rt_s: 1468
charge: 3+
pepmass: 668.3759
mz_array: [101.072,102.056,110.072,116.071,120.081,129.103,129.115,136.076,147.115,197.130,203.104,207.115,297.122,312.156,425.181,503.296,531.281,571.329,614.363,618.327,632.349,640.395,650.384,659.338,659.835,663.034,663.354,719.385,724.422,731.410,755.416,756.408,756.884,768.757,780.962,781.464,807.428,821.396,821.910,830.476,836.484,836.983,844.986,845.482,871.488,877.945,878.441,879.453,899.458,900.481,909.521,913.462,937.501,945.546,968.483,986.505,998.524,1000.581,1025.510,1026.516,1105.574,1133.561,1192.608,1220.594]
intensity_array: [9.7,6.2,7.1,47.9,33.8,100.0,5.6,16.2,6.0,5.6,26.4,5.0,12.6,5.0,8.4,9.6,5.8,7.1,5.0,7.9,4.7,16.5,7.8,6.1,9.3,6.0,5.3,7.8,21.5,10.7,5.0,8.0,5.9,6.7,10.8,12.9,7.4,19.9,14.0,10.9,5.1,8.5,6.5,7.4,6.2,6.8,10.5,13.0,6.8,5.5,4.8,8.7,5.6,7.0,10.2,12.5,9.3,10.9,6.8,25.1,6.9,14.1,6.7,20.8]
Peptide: EGQQIGYVKGLVLDAREK, near certain
Calculated monoisotopic mass: 2002.0847 Da; Precursor mass error: +10.5 ppm; Bonds covered: 9 of 17; Neutral mass: 2002.106 Da
Peak identities: y1 = 147.115, y4 = 503.296, y5 = 618.327, y6 = 731.410, y7 = 830.476, y9 = 1000.581, y13++ = 724.422, y14++ = 780.962, y15++ = 844.986, y1-H2O = 129.103, y15-NH3++ = 836.484, b3-H2O = 297.122, b4-H2O = 425.181, b9-NH3 = 986.505, a1 = 102.056, immonium Q = 101.072, immonium R = 129.115, immonium Y = 136.076, y14++ M+1 = 781.464, y15-NH3++ M+1 = 836.983, y15++ M+1 = 845.482

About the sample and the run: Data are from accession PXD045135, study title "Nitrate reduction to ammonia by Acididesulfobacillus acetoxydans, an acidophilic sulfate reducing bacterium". The sample material stems from Acididesulfobacillus acetoxydans. The sample: strain: DSM 29876; material: cells; medium: anoxic basal medium with glycerol and yeast extract; time: mid-exponential phase; treatment: sulfate as electron acceptor (20 mM sulfate). Protein digestion was performed with trypsin. Setup: Orbitrap Exploris 480, HCD.